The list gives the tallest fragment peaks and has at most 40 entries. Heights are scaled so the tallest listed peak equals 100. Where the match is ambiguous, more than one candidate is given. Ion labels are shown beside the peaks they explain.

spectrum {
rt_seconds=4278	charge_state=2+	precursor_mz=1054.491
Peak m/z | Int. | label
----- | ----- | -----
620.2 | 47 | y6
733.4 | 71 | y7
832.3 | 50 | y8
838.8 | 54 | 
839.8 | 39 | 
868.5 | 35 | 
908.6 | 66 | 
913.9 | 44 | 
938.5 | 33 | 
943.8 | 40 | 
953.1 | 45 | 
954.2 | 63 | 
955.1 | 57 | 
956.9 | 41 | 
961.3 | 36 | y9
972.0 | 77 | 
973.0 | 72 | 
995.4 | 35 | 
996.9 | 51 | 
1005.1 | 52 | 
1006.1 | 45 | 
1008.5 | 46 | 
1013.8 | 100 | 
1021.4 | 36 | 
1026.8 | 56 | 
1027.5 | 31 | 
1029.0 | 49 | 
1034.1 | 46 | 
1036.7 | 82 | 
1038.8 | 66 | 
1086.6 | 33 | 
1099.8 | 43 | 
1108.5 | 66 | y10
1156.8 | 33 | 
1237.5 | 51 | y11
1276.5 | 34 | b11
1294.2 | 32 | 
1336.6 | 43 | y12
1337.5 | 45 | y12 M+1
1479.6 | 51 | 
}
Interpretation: SLNENDVVEFEVITGDDGR
Confidence: highly likely, 90%
Molecular formula: C88H138N24O36
Share of listed intensity explained: 22%
Observed mass: 2106.967 Da
Order not shown by the fragments: S1-V7, T14-R19

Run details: Enzyme: trypsin. The method of fragmentation was CID. Fragment masses are of low resolution, good to about 0.5 m/z.